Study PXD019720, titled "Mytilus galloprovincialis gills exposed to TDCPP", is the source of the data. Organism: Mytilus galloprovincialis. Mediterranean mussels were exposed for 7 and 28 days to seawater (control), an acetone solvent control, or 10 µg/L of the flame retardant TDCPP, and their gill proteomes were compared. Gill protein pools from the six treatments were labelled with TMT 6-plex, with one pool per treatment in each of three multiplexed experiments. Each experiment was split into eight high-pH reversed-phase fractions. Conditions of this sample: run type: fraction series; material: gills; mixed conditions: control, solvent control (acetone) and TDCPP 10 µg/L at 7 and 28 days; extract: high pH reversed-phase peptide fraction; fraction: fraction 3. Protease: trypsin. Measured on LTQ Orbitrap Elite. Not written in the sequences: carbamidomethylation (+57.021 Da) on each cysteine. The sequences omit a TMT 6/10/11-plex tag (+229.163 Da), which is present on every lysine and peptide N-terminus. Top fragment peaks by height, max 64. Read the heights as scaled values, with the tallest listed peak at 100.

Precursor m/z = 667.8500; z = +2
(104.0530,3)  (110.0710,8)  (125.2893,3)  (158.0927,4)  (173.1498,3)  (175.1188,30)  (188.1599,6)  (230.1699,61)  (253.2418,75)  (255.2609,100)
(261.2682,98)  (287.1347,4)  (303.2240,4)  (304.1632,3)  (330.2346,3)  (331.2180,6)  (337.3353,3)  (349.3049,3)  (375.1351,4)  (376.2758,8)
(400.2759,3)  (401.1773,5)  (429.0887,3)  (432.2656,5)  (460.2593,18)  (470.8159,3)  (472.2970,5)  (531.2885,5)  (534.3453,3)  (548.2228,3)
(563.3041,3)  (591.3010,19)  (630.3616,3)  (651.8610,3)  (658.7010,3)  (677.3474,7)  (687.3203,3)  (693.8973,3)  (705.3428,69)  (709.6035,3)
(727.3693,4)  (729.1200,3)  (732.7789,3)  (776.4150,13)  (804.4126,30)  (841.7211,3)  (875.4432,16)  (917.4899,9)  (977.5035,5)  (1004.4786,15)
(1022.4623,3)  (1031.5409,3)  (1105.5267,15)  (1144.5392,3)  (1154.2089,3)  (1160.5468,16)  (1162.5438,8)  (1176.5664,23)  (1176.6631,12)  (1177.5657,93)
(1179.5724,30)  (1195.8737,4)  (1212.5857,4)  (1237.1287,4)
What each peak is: 175.12: y1 +R; 304.16: y2 +E; 531.29: y4 +LN; 630.36: y5 +V; 875.44: y7 +MN; 1004.48: y8 +E; 331.22: b1 +T; 460.26: b2 +E; 591.30: b3 +M; 705.34: b4 +N; 804.41: b5 +V; 917.49: b6 +L; 1031.54: b7 +N; 158.09: y1-NH3; 287.13: y2-NH3; 401.18: y3-NH3; 727.37: y6-NH3; 303.22: a1; 432.27: a2; 563.30: a3; 677.35: a4; 776.42: a5; 375.14: int. EMN; 104.05: immonium M; 230.17: cleaved tag
Interpretation: TEMNVLNER - 0.99
Elemental formula: C52[13C]4H96N15[15N]O19S
Monoisotopic mass: 1333.6863 Da
Explained intensity: 37%
Bonds covered: 8 of 8
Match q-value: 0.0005
From protein: Uncharacterized protein (MGAL_10B077567, A0A8B6HIW0)
Protein positions: 83-91
Organism: Mytilus galloprovincialis
Precursor neutral mass: 1333.685 Da
Stretches of unproven order: none